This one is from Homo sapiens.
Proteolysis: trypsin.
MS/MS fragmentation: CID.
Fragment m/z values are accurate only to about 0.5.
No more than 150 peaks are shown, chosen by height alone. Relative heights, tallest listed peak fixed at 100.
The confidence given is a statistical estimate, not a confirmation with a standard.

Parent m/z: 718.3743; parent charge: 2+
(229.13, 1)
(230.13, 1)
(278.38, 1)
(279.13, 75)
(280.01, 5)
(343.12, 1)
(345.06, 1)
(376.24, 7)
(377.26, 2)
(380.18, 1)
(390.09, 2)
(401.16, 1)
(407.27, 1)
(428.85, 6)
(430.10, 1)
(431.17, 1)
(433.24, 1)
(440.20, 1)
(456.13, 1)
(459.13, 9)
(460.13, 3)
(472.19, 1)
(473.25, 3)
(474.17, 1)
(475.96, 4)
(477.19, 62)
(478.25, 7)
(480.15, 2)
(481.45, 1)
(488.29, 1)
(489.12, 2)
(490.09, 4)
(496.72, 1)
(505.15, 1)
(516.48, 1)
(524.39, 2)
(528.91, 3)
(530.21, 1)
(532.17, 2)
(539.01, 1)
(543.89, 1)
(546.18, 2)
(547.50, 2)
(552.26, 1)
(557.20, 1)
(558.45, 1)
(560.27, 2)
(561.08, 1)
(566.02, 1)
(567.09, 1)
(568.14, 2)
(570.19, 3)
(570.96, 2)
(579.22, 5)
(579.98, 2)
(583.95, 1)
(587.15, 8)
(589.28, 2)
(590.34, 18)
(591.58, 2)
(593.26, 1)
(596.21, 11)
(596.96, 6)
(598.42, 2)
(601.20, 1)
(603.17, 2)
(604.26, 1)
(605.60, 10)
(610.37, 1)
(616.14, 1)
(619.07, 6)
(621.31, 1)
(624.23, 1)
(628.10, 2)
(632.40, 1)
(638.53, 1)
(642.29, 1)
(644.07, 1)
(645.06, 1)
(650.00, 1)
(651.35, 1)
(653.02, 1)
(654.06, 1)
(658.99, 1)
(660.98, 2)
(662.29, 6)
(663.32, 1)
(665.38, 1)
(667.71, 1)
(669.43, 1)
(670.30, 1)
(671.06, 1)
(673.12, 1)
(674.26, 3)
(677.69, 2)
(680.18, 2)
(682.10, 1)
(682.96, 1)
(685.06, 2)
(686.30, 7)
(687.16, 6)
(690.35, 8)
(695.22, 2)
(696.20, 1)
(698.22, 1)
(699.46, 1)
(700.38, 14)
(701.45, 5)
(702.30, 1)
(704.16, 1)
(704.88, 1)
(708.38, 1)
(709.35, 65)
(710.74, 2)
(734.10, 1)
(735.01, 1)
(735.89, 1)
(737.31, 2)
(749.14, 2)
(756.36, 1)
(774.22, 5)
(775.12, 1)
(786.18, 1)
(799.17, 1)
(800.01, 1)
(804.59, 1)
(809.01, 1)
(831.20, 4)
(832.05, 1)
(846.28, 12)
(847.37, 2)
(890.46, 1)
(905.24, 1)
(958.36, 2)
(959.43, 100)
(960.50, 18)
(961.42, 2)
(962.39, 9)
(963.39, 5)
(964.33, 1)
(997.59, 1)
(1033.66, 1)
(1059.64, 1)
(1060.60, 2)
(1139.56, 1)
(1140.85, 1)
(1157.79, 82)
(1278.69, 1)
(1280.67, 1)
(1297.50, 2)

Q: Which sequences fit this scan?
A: (+229.16)-FVNPSGQPTPY
Chance of being right: 0.99

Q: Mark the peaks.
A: 959.43 b7 | 1157.79 b9 | 279.13 y2 | 709.35 parent-H2O++ | 477.19 y4 | 590.34 b3 | 846.28 y8 | 605.60 y5 | 459.13 y4-H2O | 587.15 y5-H2O | 478.25 y4 isotope | 662.29 y6 | 774.22 b5 | 460.13 y4-H2O isotope | 847.37 y8 isotope | 663.32 y6 isotope | 775.12 b5 isotope

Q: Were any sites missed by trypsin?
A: No missed cleavages.

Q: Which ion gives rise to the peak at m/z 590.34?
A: m/z 590.34 is labelled b3, which refers to the first 3 residues (FVN), charge 1+.

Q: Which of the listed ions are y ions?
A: y2, y4, y5, y6 and y8.

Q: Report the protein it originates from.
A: Roundabout homolog 1 (ROBO1, Q9Y6N7), residues 1063 to 1073.